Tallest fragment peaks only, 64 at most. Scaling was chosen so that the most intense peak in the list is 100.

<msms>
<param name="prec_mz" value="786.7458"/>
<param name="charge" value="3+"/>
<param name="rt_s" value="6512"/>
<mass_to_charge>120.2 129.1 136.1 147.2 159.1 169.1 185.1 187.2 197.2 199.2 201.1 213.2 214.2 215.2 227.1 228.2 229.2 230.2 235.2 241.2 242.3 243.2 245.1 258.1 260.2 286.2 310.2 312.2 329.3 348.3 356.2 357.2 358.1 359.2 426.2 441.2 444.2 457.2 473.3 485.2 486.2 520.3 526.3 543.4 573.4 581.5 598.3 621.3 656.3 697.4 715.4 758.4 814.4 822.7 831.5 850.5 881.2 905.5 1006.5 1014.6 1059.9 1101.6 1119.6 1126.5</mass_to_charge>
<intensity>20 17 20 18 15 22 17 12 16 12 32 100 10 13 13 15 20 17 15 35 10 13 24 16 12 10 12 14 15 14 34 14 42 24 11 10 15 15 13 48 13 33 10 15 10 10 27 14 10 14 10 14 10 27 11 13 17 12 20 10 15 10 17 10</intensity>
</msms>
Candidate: (+26)-TLDELVQEADVLTFHTPLYK (85%)
Error: +0.0 ppm | Intensity explained: 44% | Bonds covered: 13 of 19 | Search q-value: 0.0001 | Observed mass: 2357.216 Da
Assigned peaks:
y1: 147.2
y2: 310.2
y4: 520.3
y5: 621.3
y6: 758.4
y7: 905.5
y8: 1006.5
y9: 1119.6
y14 2+: 831.5
y15 2+: 881.2
b2: 241.2
b3: 356.2
b4: 485.2
b5: 598.3
b6: 697.4
y1-H2O: 129.1
y9-H2O: 1101.6
a2: 213.2
immonium F: 120.2
immonium Y: 136.1
b4 isotope: 486.2

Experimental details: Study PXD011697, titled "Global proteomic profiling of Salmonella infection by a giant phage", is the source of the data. The sample was obtained from Salmonella phage SPN3US. Recorded for this sample: material: cells; medium: M9CA medium with glucose. Proteolytic enzyme: trypsin. Instrument = Orbitrap Fusion Lumos. The fragment scans are low resolution (about ±0.5 m/z).